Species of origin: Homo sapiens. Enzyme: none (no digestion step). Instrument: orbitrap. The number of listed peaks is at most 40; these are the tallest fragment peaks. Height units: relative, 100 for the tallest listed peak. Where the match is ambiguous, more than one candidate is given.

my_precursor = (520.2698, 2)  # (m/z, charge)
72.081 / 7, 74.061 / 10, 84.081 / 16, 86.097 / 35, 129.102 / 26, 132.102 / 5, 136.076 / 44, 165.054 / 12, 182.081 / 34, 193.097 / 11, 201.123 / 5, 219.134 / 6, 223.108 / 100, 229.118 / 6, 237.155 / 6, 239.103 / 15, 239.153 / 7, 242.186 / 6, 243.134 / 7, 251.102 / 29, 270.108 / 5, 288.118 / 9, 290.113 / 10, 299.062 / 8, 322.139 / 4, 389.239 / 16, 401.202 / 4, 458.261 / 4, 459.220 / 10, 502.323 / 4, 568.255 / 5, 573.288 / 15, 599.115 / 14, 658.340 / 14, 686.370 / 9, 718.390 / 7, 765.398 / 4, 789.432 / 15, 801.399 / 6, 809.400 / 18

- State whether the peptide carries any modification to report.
  The answer is no.

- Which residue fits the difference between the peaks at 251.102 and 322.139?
  The spacing comes out at 71.037. That corresponds to alanine (A), residue mass 71.037.

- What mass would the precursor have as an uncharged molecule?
  1038.525 Da, which is the difference m/z − 1.00728 multiplied by 2.

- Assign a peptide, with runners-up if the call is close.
  1. SYASEIKEL	99%

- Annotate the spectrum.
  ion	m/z
imm K-NH3	84.081
imm L/I	86.097
y1+	132.102
imm Y	136.076
a2+	223.108
int IK	242.186
y2-H2O+	243.134
b2+	251.102
int ASE-H2O	270.108
int ASE	288.118
b3+	322.139
y3+	389.239
int ASEI	401.202
y4+	502.323
y6+	718.390
y7+	789.432
Probable co-eluting peptide: KTDLDLDGY [z=2] - y1+ 182.081, y2+ 239.103, b4+ 458.261, b5+ 573.288, b6+ 686.370, b7+ 801.399